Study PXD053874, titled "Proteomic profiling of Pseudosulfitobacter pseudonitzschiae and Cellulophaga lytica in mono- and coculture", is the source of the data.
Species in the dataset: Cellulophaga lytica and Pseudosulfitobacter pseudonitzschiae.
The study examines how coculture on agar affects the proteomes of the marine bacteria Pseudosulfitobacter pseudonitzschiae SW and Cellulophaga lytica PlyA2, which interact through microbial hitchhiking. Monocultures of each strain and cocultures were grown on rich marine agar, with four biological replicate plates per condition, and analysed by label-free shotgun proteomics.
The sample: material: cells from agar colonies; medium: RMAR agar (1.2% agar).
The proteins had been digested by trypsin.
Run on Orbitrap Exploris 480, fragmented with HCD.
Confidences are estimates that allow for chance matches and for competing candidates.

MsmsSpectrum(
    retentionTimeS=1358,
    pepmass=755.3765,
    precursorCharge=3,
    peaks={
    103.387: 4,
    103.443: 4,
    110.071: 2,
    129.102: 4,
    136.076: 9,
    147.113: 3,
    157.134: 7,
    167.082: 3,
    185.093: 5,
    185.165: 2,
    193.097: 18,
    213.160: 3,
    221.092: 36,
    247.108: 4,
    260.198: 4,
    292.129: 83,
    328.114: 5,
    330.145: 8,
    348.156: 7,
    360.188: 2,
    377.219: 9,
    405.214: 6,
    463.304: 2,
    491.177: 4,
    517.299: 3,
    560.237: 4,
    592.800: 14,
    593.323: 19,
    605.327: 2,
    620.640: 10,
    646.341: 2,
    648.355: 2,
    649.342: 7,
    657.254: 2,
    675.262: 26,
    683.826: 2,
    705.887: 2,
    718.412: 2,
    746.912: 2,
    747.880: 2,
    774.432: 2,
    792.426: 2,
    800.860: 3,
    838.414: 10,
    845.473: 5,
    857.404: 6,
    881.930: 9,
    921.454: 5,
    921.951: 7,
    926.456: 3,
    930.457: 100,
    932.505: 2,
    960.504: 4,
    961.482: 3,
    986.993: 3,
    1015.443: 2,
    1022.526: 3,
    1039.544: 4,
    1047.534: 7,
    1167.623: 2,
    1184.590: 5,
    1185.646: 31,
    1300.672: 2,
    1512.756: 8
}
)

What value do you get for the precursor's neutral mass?
M = (m/z − 1.00728) × 3 = 2263.108 Da.

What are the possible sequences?
GYAIPSYPDDPKDAKEQEIK - very high

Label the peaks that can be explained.
930.457 y16++
292.129 b3+
221.092 b2+
1185.646 y10+
675.262 internal PSYPDD
593.323 y10++
193.097 a2+
838.414 y14++
377.219 a4+
136.076 immonium Y
881.930 y15++
1512.756 y13+
330.145 internal PSY-H2O
348.156 internal PSY
921.951 y16-H2O++ 13C
405.214 b4+
328.114 internal PDD
185.093 internal PS
921.454 y16-H2O++
845.473 y7+
260.198 y2+
560.237 internal PSYPD
491.177 internal YPDD
129.102 y1-H2O+
960.504 y8+
167.082 internal PS-H2O
986.993 y17++
147.113 y1+
1022.526 y18++
517.299 y4+
1300.672 y11+
646.341 y5+
747.880 y13-H2O++
774.432 y6+

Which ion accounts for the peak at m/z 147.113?
At m/z 147.113: y1+, corresponding to the last residue (K), charge 1+.

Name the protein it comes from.
Isocitrate dehydrogenase [NADP] (Celly_0015, F0RFA8, Cellulophaga lytica), residues 102 to 121.

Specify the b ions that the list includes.
b2, b3 and b4.

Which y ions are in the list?
y1, y2, y4, y5, y6, y7, y8, y10, y11, y13, y14, y15, y16, y17 and y18.